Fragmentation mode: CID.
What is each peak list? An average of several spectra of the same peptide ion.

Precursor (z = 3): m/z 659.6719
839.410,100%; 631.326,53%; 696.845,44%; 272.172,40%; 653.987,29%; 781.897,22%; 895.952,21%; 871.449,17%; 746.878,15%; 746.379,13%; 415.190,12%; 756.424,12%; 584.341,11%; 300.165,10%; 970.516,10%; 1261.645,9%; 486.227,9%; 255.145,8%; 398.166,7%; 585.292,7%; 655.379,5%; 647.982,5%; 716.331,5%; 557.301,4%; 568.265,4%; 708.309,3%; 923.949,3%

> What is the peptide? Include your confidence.
WIDAVMPGHVDTAGGPVVR, confident, 99%

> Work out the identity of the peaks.
mz,ion
839.410,y17++
631.326,y13++
696.845,y14++
272.172,a2
653.987,precursor-NH3+++
781.897,y16++
895.952,y18++
871.449,y9
746.878,y15++ 13C
746.379,y15++
415.190,b3
756.424,y8
584.341,y6
300.165,b2
970.516,y10
1261.645,y13
486.227,b4
585.292,b5
655.379,y7
716.331,b6
557.301,a5

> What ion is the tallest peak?
The signal at m/z 839.410 is annotated y17++: the last 17 residues (DAVMPGHVDTAGGPVVR), charge 2+.